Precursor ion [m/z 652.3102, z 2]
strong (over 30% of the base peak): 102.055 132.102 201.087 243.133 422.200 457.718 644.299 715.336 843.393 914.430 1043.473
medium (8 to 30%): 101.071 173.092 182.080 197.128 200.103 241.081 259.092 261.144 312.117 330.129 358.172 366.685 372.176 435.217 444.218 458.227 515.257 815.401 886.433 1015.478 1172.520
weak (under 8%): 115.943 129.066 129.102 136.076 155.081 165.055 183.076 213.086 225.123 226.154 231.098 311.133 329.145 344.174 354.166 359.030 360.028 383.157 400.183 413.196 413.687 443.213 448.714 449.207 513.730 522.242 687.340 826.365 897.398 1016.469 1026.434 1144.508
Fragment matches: 132.102 y(1); 261.144 y(2); 444.218 b(4); 515.257 b(5); 644.299 b(6); 715.336 b(7); 358.172 b(7)(2+); 843.393 b(8); 422.200 b(8)(2+); 914.430 b(9); 457.718 b(9)(2+); 1043.473 b(10); 522.242 b(10)(2+); 1172.520 b(11); 243.133 y(2)-H2O; 372.176 y(3)-H2O; 443.213 y(4)-H2O; 826.365 b(8)-NH3; 413.196 b(8)-H2O(2+); 413.687 b(8)-NH3(2+); 897.398 b(9)-NH3; 448.714 b(9)-H2O(2+); 449.207 b(9)-NH3(2+); 513.730 b(10)-NH3(2+); 687.340 a(7); 815.401 a(8); 886.433 a(9); 1015.478 a(10); 173.092 internal-AE-CO; 183.076 internal-AE-H2O; 200.103 internal-AQ; 201.087 internal-AE; 231.098 internal-EE-CO; 241.081 internal-EE-H2O; 259.092 internal-EE; 311.133 internal-EAQ-H2O; 312.117 internal-EAE-H2O; 329.145 internal-EAQ; 330.129 internal-EAE; 400.183 internal-AEAQ; 101.071 imm. Q; 102.055 imm. E
Sequences that fit: {"SRAEAEAQAEEL": 0.99}
PTMs: none
Formula: C52H86N16O23
Monoisotopic mass: 1302.6052 Da
Intensity explained: 88%
Cleavages seen: 8 of 11
Protein match: Pyruvate carboxylase, mitochondrial (PC, P11498)
Neutral mass: 1302.606 Da

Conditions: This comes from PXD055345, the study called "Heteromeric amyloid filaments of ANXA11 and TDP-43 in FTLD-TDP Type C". Sample organism: Homo sapiens. Sample details: material: prefrontal cortex, sarkosyl-insoluble filament extract; clinical group: FTLD-TDP type C; extract: sarkosyl-insoluble, chymotrypsin digest; fraction: 5. Protease used: chymotrypsin. Instrument: Q Exactive Plus (fragmentation by HCD).